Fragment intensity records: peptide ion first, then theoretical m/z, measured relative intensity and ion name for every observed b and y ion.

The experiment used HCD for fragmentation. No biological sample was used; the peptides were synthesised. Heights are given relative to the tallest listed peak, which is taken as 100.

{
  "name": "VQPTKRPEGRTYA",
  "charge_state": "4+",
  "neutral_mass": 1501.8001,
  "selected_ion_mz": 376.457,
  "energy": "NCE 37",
  "mzs": [228.134, 253.118, 312.847, 397.196, 425.898, 475.246, 510.267, 539.294, 567.289, 589.817, 638.344, 696.331, 707.383, 793.384],
  "intensities": [10, 8, 2, 5, 3, 20, 2, 36, 21, 100, 13, 8, 2, 42],
  "assignment": ["b2", "y2", "b8^3", "y7^2", "y11^3", "y8^2", "y4", "y9^2", "y5", "y10^2", "y11^2", "y6", "b12^2", "y7"]
}

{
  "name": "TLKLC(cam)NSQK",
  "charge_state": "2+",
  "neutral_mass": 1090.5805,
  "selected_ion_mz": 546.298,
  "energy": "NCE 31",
  "mzs": [147.113, 215.139, 362.203, 439.232, 495.774, 636.277, 749.361, 877.456],
  "intensities": [84, 47, 13, 100, 45, 45, 78, 91],
  "assignment": ["y1", "b2", "y3", "y7^2", "y8^2", "y5", "y6", "y7"]
}

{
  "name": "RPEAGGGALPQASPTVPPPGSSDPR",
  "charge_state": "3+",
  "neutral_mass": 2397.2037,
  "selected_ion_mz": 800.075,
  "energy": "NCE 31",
  "mzs": [175.119, 254.161, 272.172, 348.675, 358.172, 383.204, 405.217, 406.698, 453.743, 454.241, 455.225, 504.759, 517.773, 553.291, 596.807, 603.809, 625.305, 645.333, 695.857, 696.342, 715.337, 745.392, 795.400, 809.426, 812.390, 909.442, 1008.511, 1034.538, 1105.575, 1109.559, 1192.607, 1206.611, 1293.643, 1364.680, 1390.707, 1489.776],
  "intensities": [4, 2, 100, 1, 1, 1, 1, 2, 2, 1, 9, 1, 6, 9, 6, 1, 1, 1, 1, 8, 4, 1, 1, 55, 7, 68, 3, 6, 10, 2, 21, 15, 3, 1, 1, 7],
  "assignment": ["y1", "b2", "y2", "b8^2", "y7^2", "b3", "b9^2", "y8^2", "b10^2", "b4", "y9^2", "y10^2", "b11^2", "b12^2", "b13^2", "y12^2", "b7", "b14^2", "b15^2", "b8", "y7", "b16^2", "y16^2", "b9", "y8", "y9", "y10", "b11", "b12", "y11", "b13", "y12", "y13", "y14", "b15", "b16"]
}

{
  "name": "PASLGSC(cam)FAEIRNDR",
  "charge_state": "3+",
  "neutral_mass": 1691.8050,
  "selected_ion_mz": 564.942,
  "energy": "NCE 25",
  "mzs": [169.097, 175.119, 256.129, 337.191, 369.213, 510.765, 590.780, 634.296, 662.807, 719.349, 759.854, 762.865, 798.383],
  "intensities": [24, 5, 11, 5, 5, 1, 3, 8, 51, 22, 3, 100, 46],
  "assignment": ["b2", "y1", "b3", "y5^2", "b4", "y8^2", "y9^2", "y10^2", "y11^2", "y12^2", "b14^2", "y13^2", "y14^2"]
}

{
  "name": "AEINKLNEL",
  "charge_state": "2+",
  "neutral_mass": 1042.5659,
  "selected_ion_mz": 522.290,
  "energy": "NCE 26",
  "mzs": [132.102, 201.087, 261.145, 314.171, 375.187, 392.222, 422.250, 428.214, 456.743, 486.772, 488.271, 556.309, 616.366, 669.393, 730.409, 783.436, 843.493, 912.479, 972.536],
  "intensities": [25, 95, 7, 10, 6, 3, 19, 4, 14, 3, 4, 4, 13, 12, 66, 20, 100, 29, 5],
  "assignment": ["y1", "b2", "y2", "b3", "y3", "b7^2", "y7^2", "b4", "b8^2", "y8^2", "y4", "b5", "y5", "b6", "y6", "b7", "y7", "b8", "y8"]
}

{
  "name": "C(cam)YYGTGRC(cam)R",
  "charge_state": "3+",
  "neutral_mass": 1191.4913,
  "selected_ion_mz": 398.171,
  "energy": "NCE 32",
  "mzs": [175.119, 274.640, 324.101, 325.164, 335.150, 353.674, 435.206, 516.738, 548.272, 649.320, 706.341, 869.405],
  "intensities": [8, 3, 2, 5, 3, 52, 100, 39, 1, 1, 3, 1],
  "assignment": ["y1", "y4^2", "b2", "y5^2", "y2", "y6^2", "y7^2", "y8^2", "y4", "y5", "y6", "y7"]
}

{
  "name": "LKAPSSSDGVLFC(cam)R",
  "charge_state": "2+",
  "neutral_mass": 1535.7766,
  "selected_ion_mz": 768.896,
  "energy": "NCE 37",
  "mzs": [175.119, 242.186, 313.223, 335.150, 482.218, 595.302, 612.788, 648.306, 694.370, 712.354, 751.392, 786.399, 866.419, 953.451, 1040.483, 1127.515, 1224.568, 1295.605],
  "intensities": [20, 33, 34, 8, 12, 22, 14, 2, 6, 1, 96, 2, 14, 21, 27, 45, 100, 41],
  "assignment": ["y1", "b2", "b3", "y2", "y3", "y4", "y11^2", "y12^2", "y5", "y13^2", "y6", "b8", "y7", "y8", "y9", "y10", "y11", "y12"]
}

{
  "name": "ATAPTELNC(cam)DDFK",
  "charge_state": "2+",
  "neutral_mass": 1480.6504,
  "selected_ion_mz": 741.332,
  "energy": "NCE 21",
  "mzs": [147.113, 173.092, 244.129, 294.181, 341.182, 409.208, 442.230, 520.721, 524.235, 571.272, 619.772, 655.290, 684.356, 705.814, 798.309, 911.393, 958.430, 1040.435, 1073.457, 1141.483, 1188.484, 1238.536, 1309.573, 1335.552],
  "intensities": [1, 2, 1, 4, 1, 1, 1, 1, 1, 2, 100, 39, 1, 1, 7, 5, 1, 3, 1, 3, 1, 14, 2, 1],
  "assignment": ["y1", "b2", "b3", "y2", "b4", "y3", "b5", "y8^2", "y4", "b6", "y10^2", "y11^2", "b7", "y12^2", "y6", "y7", "b9", "y8", "b10", "y9", "b11", "y10", "y11", "b12"]
}

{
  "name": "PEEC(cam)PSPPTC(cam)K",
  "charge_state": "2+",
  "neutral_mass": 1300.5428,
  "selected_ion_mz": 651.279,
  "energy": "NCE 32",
  "mzs": [147.113, 227.103, 301.652, 307.143, 356.145, 393.694, 408.191, 473.710, 505.244, 516.176, 602.297, 613.229, 689.329, 700.261, 786.381, 797.313, 946.412, 995.414, 1075.455, 1155.445, 1204.497],
  "intensities": [5, 45, 1, 12, 30, 3, 5, 2, 12, 21, 100, 2, 11, 8, 54, 2, 17, 2, 21, 1, 10],
  "assignment": ["y1", "b2", "y5^2", "y2", "b3", "y7^2", "y3", "y8^2", "y4", "b4", "y5", "b5", "y6", "b6", "y7", "b7", "y8", "b9", "y9", "b10", "y10"]
}

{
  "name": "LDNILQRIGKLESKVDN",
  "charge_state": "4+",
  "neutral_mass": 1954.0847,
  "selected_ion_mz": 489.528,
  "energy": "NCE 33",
  "mzs": [133.061, 229.118, 248.088, 343.161, 347.156, 402.709, 456.245, 462.928, 466.756, 475.251, 495.267, 500.623, 538.318, 551.809, 562.283, 576.332, 608.351, 614.674, 629.859, 691.326, 693.889, 750.431, 804.410, 806.973, 853.489, 854.509, 989.526],
  "intensities": [12, 34, 6, 31, 3, 4, 5, 9, 4, 5, 7, 28, 23, 2, 18, 44, 2, 92, 11, 18, 36, 100, 12, 19, 3, 2, 3],
  "assignment": ["y1", "b2", "y2", "b3", "y3", "y7^2", "b4", "y12^3", "y8^2", "y4", "y9^2", "y13^3", "y14^3", "y10^2", "y5", "y15^3", "b16^3", "y16^3", "y11^2", "y6", "y12^2", "y13^2", "y7", "y14^2", "b7", "b15^2", "y9"]
}